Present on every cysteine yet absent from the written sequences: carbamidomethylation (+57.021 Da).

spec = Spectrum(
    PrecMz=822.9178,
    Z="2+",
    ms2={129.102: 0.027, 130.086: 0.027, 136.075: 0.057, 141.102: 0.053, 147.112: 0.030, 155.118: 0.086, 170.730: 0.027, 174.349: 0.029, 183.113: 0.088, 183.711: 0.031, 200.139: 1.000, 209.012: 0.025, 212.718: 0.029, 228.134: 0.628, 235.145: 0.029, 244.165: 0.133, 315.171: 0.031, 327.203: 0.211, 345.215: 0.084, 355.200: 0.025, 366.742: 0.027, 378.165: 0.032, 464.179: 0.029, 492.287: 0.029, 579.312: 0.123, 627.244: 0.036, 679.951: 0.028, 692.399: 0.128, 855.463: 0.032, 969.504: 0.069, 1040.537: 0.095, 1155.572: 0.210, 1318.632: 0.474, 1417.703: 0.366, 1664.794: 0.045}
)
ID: NIVYDANYLSFTPK, high
Elemental formula: C77H113N17O23
Monoisotopic mass: 1643.8195 Da
Precursor mass error: +0.9 ppm
Bonds covered: 12 of 13
From protein: CubicO group peptidase, beta-lactamase class C family (SAMN05444388_102367, A0A1M5J3V2)
Position in protein: 185-198
Species: Flavobacterium johnsoniae
Assignments: y1-H2O (129.102), y1-NH3 (130.086), Y immonium (136.075), y1 (147.112), a2 (200.139), b2 (228.134), y2 (244.165), b3 (327.203), y3 (345.215), int VYD (378.165), int YDAN (464.179), y4 (492.287), y5 (579.312), y6 (692.399), y7 (855.463), y8 (969.504), y9 (1040.537), y10 (1155.572), y11 (1318.632), y12 (1417.703)

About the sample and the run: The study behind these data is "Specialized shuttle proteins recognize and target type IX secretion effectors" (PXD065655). Sampled organism(s): Flavobacterium johnsoniae. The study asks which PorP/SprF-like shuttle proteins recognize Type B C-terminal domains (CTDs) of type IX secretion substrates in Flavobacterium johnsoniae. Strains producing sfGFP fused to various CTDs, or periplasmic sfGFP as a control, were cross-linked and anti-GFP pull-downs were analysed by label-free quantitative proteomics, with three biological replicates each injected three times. Proteolysis: trypsin. These spectra were measured on Q Exactive Plus. Fragments with a clear isotope pattern were recalculated as singly charged ions.